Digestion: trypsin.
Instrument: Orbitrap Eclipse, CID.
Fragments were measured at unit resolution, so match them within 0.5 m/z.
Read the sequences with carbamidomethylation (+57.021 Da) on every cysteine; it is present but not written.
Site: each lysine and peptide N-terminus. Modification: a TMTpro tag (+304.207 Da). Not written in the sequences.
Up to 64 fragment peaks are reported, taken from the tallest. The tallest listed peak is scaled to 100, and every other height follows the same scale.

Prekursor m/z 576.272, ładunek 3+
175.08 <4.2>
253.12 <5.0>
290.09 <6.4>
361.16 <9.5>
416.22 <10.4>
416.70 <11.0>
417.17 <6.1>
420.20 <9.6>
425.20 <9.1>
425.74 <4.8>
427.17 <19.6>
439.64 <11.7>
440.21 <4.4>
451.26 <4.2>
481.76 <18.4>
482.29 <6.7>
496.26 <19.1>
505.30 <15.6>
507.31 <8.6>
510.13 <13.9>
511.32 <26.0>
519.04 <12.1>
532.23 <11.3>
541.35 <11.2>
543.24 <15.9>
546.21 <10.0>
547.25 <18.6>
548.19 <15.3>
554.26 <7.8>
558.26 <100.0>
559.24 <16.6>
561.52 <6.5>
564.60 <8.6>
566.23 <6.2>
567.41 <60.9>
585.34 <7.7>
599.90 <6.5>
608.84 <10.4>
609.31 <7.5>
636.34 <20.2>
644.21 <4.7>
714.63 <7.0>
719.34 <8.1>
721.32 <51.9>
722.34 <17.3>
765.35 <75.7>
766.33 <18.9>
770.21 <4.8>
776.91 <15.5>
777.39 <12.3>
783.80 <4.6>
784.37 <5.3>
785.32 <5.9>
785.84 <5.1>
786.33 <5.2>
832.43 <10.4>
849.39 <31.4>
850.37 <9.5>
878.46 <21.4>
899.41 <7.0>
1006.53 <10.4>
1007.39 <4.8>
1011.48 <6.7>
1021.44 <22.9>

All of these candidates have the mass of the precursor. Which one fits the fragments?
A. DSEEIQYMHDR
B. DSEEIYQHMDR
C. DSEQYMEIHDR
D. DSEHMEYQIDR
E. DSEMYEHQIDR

Answer: A, DSEEIQYMHDR.

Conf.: 99%
Assignments:
y(1): 175.08
y(2): 290.09
y(3): 427.17
y(4): 558.26
y(5): 721.32
y(5) 2+: 361.16
y(6): 849.39
y(6) 2+: 425.20
y(7) 2+: 481.76
y(8) 2+: 546.21
b(1): 420.20
b(2): 507.31
b(3): 636.34
b(4): 765.35
b(5): 878.46
b(5) 2+: 439.64
b(6): 1006.53
b(7) 2+: 585.34
b(9) 2+: 719.34
b(10) 2+: 776.91
y(6)-H2O 2+: 416.22
y(4) isotope: 559.24
y(5) isotope: 722.34
b(4) isotope: 766.33
y(6) isotope: 850.37
b(6) isotope: 1007.39